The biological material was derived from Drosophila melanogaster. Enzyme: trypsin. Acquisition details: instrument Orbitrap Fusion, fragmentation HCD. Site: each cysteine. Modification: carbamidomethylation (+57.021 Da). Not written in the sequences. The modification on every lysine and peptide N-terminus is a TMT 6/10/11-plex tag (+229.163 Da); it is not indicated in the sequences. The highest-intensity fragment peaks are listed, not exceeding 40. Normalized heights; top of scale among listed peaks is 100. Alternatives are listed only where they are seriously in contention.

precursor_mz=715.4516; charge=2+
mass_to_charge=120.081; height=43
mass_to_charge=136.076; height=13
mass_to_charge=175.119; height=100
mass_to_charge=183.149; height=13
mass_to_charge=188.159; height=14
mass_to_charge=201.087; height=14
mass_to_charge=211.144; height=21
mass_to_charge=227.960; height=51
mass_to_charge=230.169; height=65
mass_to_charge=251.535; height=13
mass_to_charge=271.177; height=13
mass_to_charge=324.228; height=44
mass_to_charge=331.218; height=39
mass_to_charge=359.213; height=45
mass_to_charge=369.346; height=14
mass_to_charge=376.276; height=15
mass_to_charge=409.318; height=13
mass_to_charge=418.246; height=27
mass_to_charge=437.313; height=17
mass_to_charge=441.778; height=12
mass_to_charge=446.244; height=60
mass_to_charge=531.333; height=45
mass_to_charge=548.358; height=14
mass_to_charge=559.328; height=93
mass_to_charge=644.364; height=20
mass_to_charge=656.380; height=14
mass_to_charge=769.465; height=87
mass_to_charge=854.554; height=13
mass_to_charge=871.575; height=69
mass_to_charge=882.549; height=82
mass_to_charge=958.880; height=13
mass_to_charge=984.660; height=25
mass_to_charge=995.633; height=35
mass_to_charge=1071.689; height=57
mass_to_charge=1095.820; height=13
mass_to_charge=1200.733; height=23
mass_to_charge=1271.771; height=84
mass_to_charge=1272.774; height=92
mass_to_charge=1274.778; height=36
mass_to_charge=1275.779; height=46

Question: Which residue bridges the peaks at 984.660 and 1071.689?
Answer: The difference is 87.029, which corresponds to serine (S), residue mass 87.032.

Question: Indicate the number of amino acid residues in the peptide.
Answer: Number of residues: 10.

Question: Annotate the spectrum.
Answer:
175.12  y1 +R
548.36  y4 +IFL
871.58  y7 +PLL
984.66  y8 +L
1071.69  y9 +S
359.21  b1 +E
446.24  b2 +S
559.33  b3 +L
656.38  b4 +P
769.47  b5 +L
882.55  b6 +L
995.63  b7 +I
271.18  y2-NH3
854.55  y7-NH3
418.25  a2
531.33  a3
183.15  LP-CO internal
211.14  LP internal
324.23  LPL internal
437.31  LPLL internal
120.08  F immonium
230.17  tag ion

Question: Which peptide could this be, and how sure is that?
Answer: ESLPLLIFLR
Chance of being right: 0.99